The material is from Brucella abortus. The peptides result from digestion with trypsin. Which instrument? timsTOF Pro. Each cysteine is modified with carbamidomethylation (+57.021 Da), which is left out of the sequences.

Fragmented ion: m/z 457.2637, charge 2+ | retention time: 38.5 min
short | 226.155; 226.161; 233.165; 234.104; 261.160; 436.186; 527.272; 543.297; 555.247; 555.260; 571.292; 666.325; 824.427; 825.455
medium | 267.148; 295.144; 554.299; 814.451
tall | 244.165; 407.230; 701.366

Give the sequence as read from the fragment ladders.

The precursor ion at m/z 457.2637 carries charge 2+, so its neutral mass is 912.513 Da.

The y ladder begins at 19.018 (water plus a proton) and is read from the C-terminus:
y2 244.165: +225.147 = a gap, perhaps K + P
y3 407.230: +163.065 = Y
y4 554.299: +147.069 = F
y5 701.366: +147.067 = F
y6 814.451: +113.085 = L/I
From: last y ion; to: whole peptide (MH+); difference: 99.07 = V

What the steps support is VLFFY{225.147}; they leave the rest open. Mass does not tell L from I, so L stands for either.

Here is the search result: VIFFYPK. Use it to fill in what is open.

Gap 225.147 -> PK (225.148)
The peptide's calculated mass is 912.511 Da.

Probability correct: 99%
Identified fragments:
* 226.155 = y(2)-H2O
* 233.165 = int. IF-CO
* 244.165 = y(2)
* 261.160 = int. IF
* 267.148 = int. FF-CO
* 295.144 = int. FF
* 407.230 = y(3)
* 554.299 = y(4)
* 555.260 = int. FFYP
* 571.292 = int. IFFY
* 701.366 = y(5)
* 814.451 = y(6)